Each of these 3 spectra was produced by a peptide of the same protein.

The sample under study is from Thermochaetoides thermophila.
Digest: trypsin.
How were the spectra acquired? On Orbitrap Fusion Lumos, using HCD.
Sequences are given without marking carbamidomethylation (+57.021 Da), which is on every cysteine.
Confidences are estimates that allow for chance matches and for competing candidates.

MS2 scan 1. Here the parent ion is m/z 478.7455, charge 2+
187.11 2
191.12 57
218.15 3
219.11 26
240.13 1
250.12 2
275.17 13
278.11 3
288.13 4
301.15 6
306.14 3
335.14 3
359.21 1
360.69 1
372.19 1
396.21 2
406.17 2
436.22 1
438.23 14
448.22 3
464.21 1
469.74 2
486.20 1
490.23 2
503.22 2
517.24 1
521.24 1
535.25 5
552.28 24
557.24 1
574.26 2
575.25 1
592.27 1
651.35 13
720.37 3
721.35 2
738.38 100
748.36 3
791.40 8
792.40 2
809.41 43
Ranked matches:
1) FASVNYGAK [99%]
Fragment matches: 218.15 = y2 | 275.17 = y3 | 438.23 = y4 | 552.28 = y5 | 651.35 = y6 | 738.38 = y7 | 809.41 = y8 | 219.11 = b2 | 306.14 = b3 | 535.25 = y5-NH3 | 720.37 = y7-H2O | 721.35 = y7-NH3 | 360.69 = y7-H2O++ | 791.40 = y8-H2O | 396.21 = y8-H2O++ | 288.13 = b3-H2O | 191.12 = a2 | 469.74 = prec-H2O++ | 187.11 = internal-SV | 250.12 = internal-NY-CO | 278.11 = internal-NY | 301.15 = internal-SVN | 335.14 = internal-NYG | 372.19 = internal-ASVN | 406.17 = internal-NYGA | 464.21 = internal-SVNY

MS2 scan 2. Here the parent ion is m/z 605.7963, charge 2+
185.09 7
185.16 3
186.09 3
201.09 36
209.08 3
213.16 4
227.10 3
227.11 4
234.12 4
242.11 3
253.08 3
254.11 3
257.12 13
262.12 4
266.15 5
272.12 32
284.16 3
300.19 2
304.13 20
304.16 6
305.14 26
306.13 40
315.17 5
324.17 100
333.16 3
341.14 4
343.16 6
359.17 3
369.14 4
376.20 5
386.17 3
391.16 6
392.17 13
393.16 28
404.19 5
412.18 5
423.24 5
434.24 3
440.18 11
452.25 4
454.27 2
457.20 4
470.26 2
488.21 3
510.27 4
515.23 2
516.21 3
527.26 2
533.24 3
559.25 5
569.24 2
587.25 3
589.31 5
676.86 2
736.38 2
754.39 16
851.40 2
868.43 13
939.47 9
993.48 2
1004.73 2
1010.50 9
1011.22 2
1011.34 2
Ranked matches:
1) AEAANFPSVPAH [99%]
Fragment matches: 227.11 = y2 | 324.17 = y3 | 423.24 = y4 | 510.27 = y5 | 304.16 = y6++ | 754.39 = y7 | 868.43 = y8 | 939.47 = y9 | 1010.50 = y10 | 201.09 = b2 | 272.12 = b3 | 343.16 = b4 | 457.20 = b5 | 589.31 = y6-H2O | 736.38 = y7-H2O | 851.40 = y8-NH3 | 993.48 = y10-NH3 | 254.11 = b3-H2O | 440.18 = b5-NH3 | 587.25 = b6-NH3 | 315.17 = a4 | 185.09 = internal-PS | 186.09 = internal-AN | 234.12 = internal-NF-CO | 257.12 = internal-AAN | 262.12 = internal-NF | 266.15 = internal-PSV-H2O | 284.16 = internal-PSV | 333.16 = internal-ANF | 359.17 = internal-NFP | 386.17 = internal-EAAN | 404.19 = internal-AANF | 452.25 = internal-PSVPA

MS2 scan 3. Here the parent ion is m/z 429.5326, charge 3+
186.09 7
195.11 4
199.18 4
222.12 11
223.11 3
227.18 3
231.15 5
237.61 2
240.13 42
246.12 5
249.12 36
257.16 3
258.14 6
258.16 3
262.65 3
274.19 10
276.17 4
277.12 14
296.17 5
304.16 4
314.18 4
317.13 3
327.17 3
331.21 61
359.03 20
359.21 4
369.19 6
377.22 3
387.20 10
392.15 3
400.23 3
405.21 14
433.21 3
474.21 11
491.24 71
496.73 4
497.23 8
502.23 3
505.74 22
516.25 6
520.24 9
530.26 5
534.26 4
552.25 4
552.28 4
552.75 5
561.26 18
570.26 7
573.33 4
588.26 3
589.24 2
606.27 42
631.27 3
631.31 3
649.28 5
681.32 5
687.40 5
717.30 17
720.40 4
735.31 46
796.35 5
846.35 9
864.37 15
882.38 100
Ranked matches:
1) FEKFEDCGVR [99%]
Fragment matches: 274.19 = y2 | 331.21 = y3 | 491.24 = y4 | 246.12 = y4++ | 606.27 = y5 | 735.31 = y6 | 882.38 = y7 | 505.74 = y8++ | 570.26 = y9++ | 277.12 = b2 | 405.21 = b3 | 552.28 = b4 | 681.32 = b5 | 796.35 = b6 | 257.16 = y2-NH3 | 314.18 = y3-NH3 | 474.21 = y4-NH3 | 237.61 = y4-NH3++ | 588.26 = y5-H2O | 589.24 = y5-NH3 | 717.30 = y6-H2O | 864.37 = y7-H2O | 496.73 = y8-H2O++ | 497.23 = y8-NH3++ | 561.26 = y9-H2O++ | 387.20 = b3-H2O | 249.12 = a2 | 377.22 = a3 | 240.13 = internal-EK-H2O | 258.14 = internal-EK | 276.17 = internal-KF | 317.13 = internal-CGV | 392.15 = internal-FED | 520.24 = internal-KFED

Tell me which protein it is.
sphingolipid C(9)-methyltransferase (CTHT_0071450, G0SFN1, Chaetomium thermophilum).

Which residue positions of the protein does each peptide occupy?
FEKFEDCGVR (27-36), FASVNYGAK (277-285), AEAANFPSVPAH (516-527).

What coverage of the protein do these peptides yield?
6% coverage, from 31 of 527 residues.